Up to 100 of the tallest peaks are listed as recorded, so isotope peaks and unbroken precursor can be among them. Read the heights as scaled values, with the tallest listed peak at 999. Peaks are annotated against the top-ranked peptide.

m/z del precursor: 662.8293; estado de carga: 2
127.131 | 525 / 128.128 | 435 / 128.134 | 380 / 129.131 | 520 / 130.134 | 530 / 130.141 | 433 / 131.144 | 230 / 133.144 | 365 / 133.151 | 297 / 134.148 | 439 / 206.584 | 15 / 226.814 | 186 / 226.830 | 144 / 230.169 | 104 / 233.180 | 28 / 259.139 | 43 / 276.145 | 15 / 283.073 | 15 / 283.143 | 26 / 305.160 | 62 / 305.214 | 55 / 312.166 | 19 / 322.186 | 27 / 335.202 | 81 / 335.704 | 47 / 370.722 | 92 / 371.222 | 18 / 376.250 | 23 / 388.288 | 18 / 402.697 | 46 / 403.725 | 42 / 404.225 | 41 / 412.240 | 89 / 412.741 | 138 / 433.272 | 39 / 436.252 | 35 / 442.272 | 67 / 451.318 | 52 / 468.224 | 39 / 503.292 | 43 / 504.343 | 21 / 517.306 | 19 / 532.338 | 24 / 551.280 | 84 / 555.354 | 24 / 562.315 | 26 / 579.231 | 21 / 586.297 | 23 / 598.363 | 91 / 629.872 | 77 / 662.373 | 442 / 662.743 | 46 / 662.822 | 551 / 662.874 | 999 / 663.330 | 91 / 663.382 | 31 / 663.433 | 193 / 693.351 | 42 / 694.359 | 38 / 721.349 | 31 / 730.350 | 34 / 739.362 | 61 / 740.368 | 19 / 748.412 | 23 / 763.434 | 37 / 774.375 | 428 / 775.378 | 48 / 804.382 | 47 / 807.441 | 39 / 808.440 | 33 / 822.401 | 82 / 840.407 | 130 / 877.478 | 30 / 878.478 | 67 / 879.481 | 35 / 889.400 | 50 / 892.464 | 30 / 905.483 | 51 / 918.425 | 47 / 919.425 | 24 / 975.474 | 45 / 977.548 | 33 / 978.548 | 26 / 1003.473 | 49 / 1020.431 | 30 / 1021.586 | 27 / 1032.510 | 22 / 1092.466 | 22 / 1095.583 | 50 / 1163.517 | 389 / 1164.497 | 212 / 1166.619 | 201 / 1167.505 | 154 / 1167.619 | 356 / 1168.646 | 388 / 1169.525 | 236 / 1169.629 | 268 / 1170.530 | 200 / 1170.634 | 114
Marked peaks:
322.186: y2
586.297: y4
774.375: y6
889.400: y7
436.252: b1
551.280: b2
739.362: b4
840.407: b5
1003.473: b6
305.160: y2-NH3
468.224: y3-NH3
721.349: b4-H2O
822.401: b5-H2O
975.474: a6
305.214: intact tag
127.131: reporter ion
128.128: reporter ion
128.134: reporter ion
129.131: reporter ion
130.134: reporter ion
130.141: reporter ion
131.144: reporter ion
133.144: reporter ion
133.151: reporter ion
134.148: reporter ion
740.368: b4 isotope
775.378: y6 isotope
Best match: [+304.2071]-MDSTTYFR, probability 98%
Chemical formula: C52[13C]7H90N12[15N]2O18S | Monoisotopic mass: 1323.6454 Da | Backbone bonds with an ion: 5 of 7 | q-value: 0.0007 | From protein: HD-GYP hydrolase domain containing protein (Bd2325, Q6MKR0) | Position in protein: 19-26 | Taxon: Bdellovibrio bacteriovorus | Residues whose order the peaks leave open: S3-T4, F7-R8

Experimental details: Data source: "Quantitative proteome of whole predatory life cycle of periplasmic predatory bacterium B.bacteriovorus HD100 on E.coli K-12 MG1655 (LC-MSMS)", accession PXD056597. Source species: Bdellovibrio bacteriovorus HD100. Sample details: strain: HD100 and K-12 MG1655; material: cell pellet; genotype: wild type; medium: Ca/HEPES buffer. The sample was digested using trypsin. Analysis was carried out on Orbitrap Fusion Lumos.